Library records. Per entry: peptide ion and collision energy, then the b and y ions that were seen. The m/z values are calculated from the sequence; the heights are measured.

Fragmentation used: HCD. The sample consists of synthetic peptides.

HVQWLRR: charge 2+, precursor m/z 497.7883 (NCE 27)
m/z 175.119; relInt 100; ion y1
m/z 237.135; relInt 67; ion b2
m/z 379.725; relInt 12; ion y5 2+
m/z 429.259; relInt 29; ion y6 2+
m/z 551.273; relInt 8; ion b4
m/z 630.383; relInt 19; ion y4
m/z 664.357; relInt 9; ion b5
m/z 758.442; relInt 60; ion y5
m/z 820.458; relInt 71; ion b6
m/z 857.510; relInt 14; ion y6

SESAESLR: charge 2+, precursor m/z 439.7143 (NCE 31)
m/z 175.119; relInt 15; ion y1
m/z 217.082; relInt 29; ion b2
m/z 288.203; relInt 4; ion y2
m/z 304.114; relInt 1; ion b3
m/z 375.151; relInt 2; ion b4
m/z 375.235; relInt 19; ion y3
m/z 504.194; relInt 2; ion b5
m/z 504.278; relInt 20; ion y4
m/z 575.315; relInt 20; ion y5
m/z 662.347; relInt 100; ion y6

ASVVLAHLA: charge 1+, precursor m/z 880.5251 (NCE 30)
m/z 258.145; relInt 9; ion b3
m/z 340.198; relInt 100; ion y3
m/z 357.213; relInt 43; ion b4
m/z 411.235; relInt 31; ion y4
m/z 470.297; relInt 30; ion b5
m/z 524.319; relInt 21; ion y5
m/z 541.334; relInt 29; ion b6
m/z 678.393; relInt 91; ion b7
m/z 791.477; relInt 58; ion b8

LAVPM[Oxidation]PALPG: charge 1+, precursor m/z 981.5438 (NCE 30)
m/z 173.092; relInt 30; ion y2
m/z 185.128; relInt 10; ion b2
m/z 284.197; relInt 10; ion b3
m/z 286.176; relInt 25; ion y3
m/z 381.250; relInt 14; ion b4
m/z 454.266; relInt 100; ion y5
m/z 528.285; relInt 22; ion b5
m/z 625.338; relInt 23; ion b6
m/z 696.375; relInt 32; ion b7
m/z 698.354; relInt 94; ion y7
m/z 809.459; relInt 57; ion b8

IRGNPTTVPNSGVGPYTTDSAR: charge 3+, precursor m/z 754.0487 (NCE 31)
m/z 175.119; relInt 5; ion y1
m/z 246.156; relInt 2; ion y2
m/z 270.192; relInt 2; ion b2
m/z 320.182; relInt 1; ion b6 2+
m/z 333.188; relInt 17; ion y3
m/z 370.706; relInt 2; ion b7 2+
m/z 420.240; relInt 2; ion b8 2+
m/z 441.257; relInt 8; ion b4
m/z 448.215; relInt 6; ion y4
m/z 455.717; relInt 21; ion y8 2+
m/z 484.228; relInt 14; ion y9 2+
m/z 533.762; relInt 2; ion y10 2+
m/z 549.263; relInt 14; ion y5
m/z 569.304; relInt 3; ion b11 2+
m/z 597.815; relInt 5; ion b12 2+
m/z 639.357; relInt 4; ion b6
m/z 650.310; relInt 29; ion y6
m/z 675.860; relInt 1; ion b14 2+
m/z 711.336; relInt 37; ion y14 2+
m/z 724.386; relInt 2; ion b15 2+
m/z 740.405; relInt 24; ion b7
m/z 760.871; relInt 3; ion y15 2+
m/z 813.374; relInt 13; ion y7
m/z 839.473; relInt 100; ion b8
m/z 910.427; relInt 52; ion y8
m/z 967.448; relInt 100; ion y9
m/z 1050.569; relInt 6; ion b10
m/z 1066.516; relInt 11; ion y10
m/z 1123.538; relInt 13; ion y11
m/z 1137.601; relInt 3; ion b11
m/z 1194.623; relInt 17; ion b12
m/z 1210.570; relInt 11; ion y12
m/z 1293.691; relInt 14; ion b13
m/z 1324.613; relInt 5; ion y13
m/z 1350.712; relInt 9; ion b14
m/z 1421.666; relInt 25; ion y14

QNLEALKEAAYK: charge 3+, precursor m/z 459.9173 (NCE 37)
m/z 147.113; relInt 100; ion y1
m/z 243.109; relInt 10; ion b2
m/z 310.176; relInt 80; ion y2
m/z 355.198; relInt 27; ion y6 2+
m/z 356.193; relInt 4; ion b3
m/z 381.213; relInt 42; ion y3
m/z 411.740; relInt 18; ion y7 2+
m/z 447.258; relInt 23; ion y8 2+
m/z 452.250; relInt 67; ion y4
m/z 485.235; relInt 2; ion b4
m/z 511.779; relInt 18; ion y9 2+
m/z 556.273; relInt 1; ion b5
m/z 568.322; relInt 7; ion y10 2+
m/z 581.293; relInt 96; ion y5
m/z 625.343; relInt 3; ion y11 2+
m/z 669.357; relInt 3; ion b6
m/z 709.388; relInt 70; ion y6
m/z 822.472; relInt 17; ion y7
m/z 893.509; relInt 17; ion y8
m/z 1022.552; relInt 8; ion y9

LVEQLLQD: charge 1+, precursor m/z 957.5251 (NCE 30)
m/z 213.160; relInt 44; ion b2
m/z 262.103; relInt 26; ion y2
m/z 342.202; relInt 30; ion b3
m/z 375.187; relInt 8; ion y3
m/z 470.261; relInt 100; ion b4
m/z 488.271; relInt 6; ion y4
m/z 583.345; relInt 85; ion b5
m/z 616.330; relInt 5; ion y5
m/z 696.429; relInt 18; ion b6

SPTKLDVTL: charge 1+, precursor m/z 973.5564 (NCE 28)
m/z 185.092; relInt 6; ion b2
m/z 286.140; relInt 7; ion b3
m/z 414.235; relInt 23; ion b4
m/z 527.319; relInt 35; ion b5
m/z 642.346; relInt 44; ion b6
m/z 688.424; relInt 12; ion y6
m/z 741.414; relInt 100; ion b7
m/z 789.472; relInt 7; ion y7
m/z 842.462; relInt 40; ion b8
m/z 886.524; relInt 3; ion y8

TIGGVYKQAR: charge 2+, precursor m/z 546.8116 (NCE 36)
m/z 175.119; relInt 6; ion y1
m/z 215.139; relInt 9; ion b2
m/z 246.156; relInt 2; ion y2
m/z 272.160; relInt 2; ion b3
m/z 329.182; relInt 2; ion b4
m/z 333.190; relInt 5; ion y5 2+
m/z 374.215; relInt 7; ion y3
m/z 382.724; relInt 1; ion y6 2+
m/z 411.235; relInt 5; ion y7 2+
m/z 439.746; relInt 23; ion y8 2+
m/z 496.288; relInt 7; ion y9 2+
m/z 502.310; relInt 10; ion y4
m/z 665.373; relInt 24; ion y5
m/z 764.441; relInt 6; ion y6
m/z 821.463; relInt 8; ion y7
m/z 878.484; relInt 100; ion y8
m/z 991.568; relInt 1; ion y9

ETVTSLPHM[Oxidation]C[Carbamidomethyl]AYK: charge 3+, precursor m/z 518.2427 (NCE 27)
m/z 147.113; relInt 6; ion y1
m/z 231.098; relInt 5; ion b2
m/z 310.176; relInt 3; ion y2
m/z 461.699; relInt 82; ion y7 2+
m/z 541.244; relInt 2; ion y4
m/z 561.757; relInt 50; ion y9 2+
m/z 612.281; relInt 100; ion y10 2+
m/z 661.815; relInt 25; ion y11 2+
m/z 688.279; relInt 5; ion y5
m/z 712.339; relInt 3; ion y12 2+
m/z 825.338; relInt 4; ion y6
m/z 922.391; relInt 30; ion y7
m/z 1035.475; relInt 2; ion y8
m/z 1122.507; relInt 2; ion y9

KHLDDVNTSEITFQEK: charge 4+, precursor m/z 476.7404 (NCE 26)
m/z 147.113; relInt 5; ion y1
m/z 266.161; relInt 2; ion b2
m/z 276.155; relInt 6; ion y2
m/z 305.153; relInt 3; ion b5 2+
m/z 326.669; relInt 16; ion y5 2+
m/z 379.245; relInt 2; ion b3
m/z 383.211; relInt 7; ion y6 2+
m/z 404.214; relInt 17; ion y3
m/z 411.709; relInt 8; ion b7 2+
m/z 494.272; relInt 3; ion b4
m/z 505.749; relInt 11; ion b9 2+
m/z 551.282; relInt 53; ion y4
m/z 570.270; relInt 35; ion b10 2+
m/z 609.299; relInt 9; ion b5
m/z 626.812; relInt 7; ion b11 2+
m/z 652.330; relInt 100; ion y5
m/z 708.367; relInt 8; ion b6
m/z 765.414; relInt 25; ion y6
m/z 822.410; relInt 9; ion b7
m/z 894.457; relInt 12; ion y7
m/z 923.458; relInt 5; ion b8
m/z 1139.533; relInt 8; ion b10

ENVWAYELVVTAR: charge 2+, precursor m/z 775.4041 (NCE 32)
m/z 175.119; relInt 9; ion y1
m/z 244.093; relInt 70; ion b2
m/z 246.156; relInt 4; ion y2
m/z 343.161; relInt 27; ion b3
m/z 347.204; relInt 11; ion y3
m/z 446.272; relInt 16; ion y4
m/z 529.241; relInt 7; ion b4
m/z 545.341; relInt 16; ion y5
m/z 600.278; relInt 9; ion b5
m/z 658.425; relInt 24; ion y6
m/z 763.341; relInt 2; ion b6
m/z 787.467; relInt 35; ion y7
m/z 950.531; relInt 90; ion y8
m/z 1021.568; relInt 100; ion y9
m/z 1207.647; relInt 87; ion y10
m/z 1306.715; relInt 10; ion y11

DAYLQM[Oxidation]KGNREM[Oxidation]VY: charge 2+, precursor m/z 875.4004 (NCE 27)
m/z 350.135; relInt 100; ion b3
m/z 463.219; relInt 33; ion b4
m/z 591.277; relInt 8; ion b5
m/z 644.295; relInt 17; ion y10 2+
m/z 661.812; relInt 8; ion b11 2+
m/z 700.837; relInt 33; ion y11 2+
m/z 735.329; relInt 25; ion b12 2+
m/z 738.313; relInt 8; ion b6
m/z 782.368; relInt 33; ion y12 2+
m/z 784.863; relInt 58; ion b13 2+
m/z 817.887; relInt 33; ion y13 2+
m/z 827.372; relInt 8; ion y6
m/z 866.408; relInt 33; ion b7
m/z 884.393; relInt 58; ion y7
m/z 1012.488; relInt 25; ion y8
m/z 1159.523; relInt 17; ion y9
m/z 1287.582; relInt 17; ion y10